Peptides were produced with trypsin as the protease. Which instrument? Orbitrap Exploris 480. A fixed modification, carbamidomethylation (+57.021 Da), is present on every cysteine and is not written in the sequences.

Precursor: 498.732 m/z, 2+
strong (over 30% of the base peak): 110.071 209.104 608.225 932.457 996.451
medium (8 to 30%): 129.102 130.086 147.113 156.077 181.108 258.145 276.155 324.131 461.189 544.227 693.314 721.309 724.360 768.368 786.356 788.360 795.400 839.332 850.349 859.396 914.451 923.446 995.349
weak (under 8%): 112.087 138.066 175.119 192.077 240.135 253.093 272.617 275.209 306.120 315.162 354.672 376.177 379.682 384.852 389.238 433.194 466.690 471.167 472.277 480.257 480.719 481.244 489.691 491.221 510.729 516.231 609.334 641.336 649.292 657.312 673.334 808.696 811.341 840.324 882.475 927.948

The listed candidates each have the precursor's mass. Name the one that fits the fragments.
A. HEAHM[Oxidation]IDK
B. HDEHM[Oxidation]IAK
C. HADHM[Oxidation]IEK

Candidate C: HADHM[Oxidation]IEK.

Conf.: 99%
Labelled peaks: 110.071 = immonium H, 996.451 = parent, 608.225 = b(5), 209.104 = b(2), 786.356 = b(7)-CH4SO, 859.396 = y(7), 795.400 = y(7)-CH4SO, 129.102 = y(1)-H2O, 181.108 = a(2), 850.349 = b(7), 693.314 = a(6), 724.360 = y(6)-CH4SO, 147.113 = y(1), 544.227 = b(5)-CH4SO, 258.145 = y(2)-H2O, 276.155 = y(2), 324.131 = b(3), 788.360 = y(6), 721.309 = b(6), 461.189 = b(4), 130.086 = y(1)-NH3, 673.334 = y(5), 306.120 = b(3)-H2O, 609.334 = y(5)-CH4SO, 389.238 = y(3), 433.194 = a(4), 472.277 = y(4)-CH4SO, 657.312 = b(6)-CH4SO, 253.093 = internal DH, 471.167 = internal ADHM[Oxidation]